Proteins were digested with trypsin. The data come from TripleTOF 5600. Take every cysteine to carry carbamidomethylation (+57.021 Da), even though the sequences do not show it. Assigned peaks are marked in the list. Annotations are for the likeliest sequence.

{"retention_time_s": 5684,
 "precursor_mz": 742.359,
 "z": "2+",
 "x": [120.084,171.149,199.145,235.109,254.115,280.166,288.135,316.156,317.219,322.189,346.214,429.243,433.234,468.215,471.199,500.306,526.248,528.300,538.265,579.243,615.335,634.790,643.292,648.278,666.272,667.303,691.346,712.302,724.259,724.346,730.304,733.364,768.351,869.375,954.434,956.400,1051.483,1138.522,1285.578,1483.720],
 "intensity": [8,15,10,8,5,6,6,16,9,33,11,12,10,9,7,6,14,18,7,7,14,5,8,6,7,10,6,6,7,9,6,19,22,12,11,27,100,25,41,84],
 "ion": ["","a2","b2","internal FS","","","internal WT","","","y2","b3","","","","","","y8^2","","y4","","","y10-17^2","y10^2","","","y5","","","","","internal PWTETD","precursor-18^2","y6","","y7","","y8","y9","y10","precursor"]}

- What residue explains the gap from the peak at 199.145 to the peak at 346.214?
  The peaks are 147.069 apart, matching phenylalanine (F) with residue mass 147.068.

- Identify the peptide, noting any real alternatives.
  #1 VVFSPWTETDFR [0.90]

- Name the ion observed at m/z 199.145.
  The ion observed at m/z 199.145 is b2. It represents the first 2 residues (VV), charge 1+.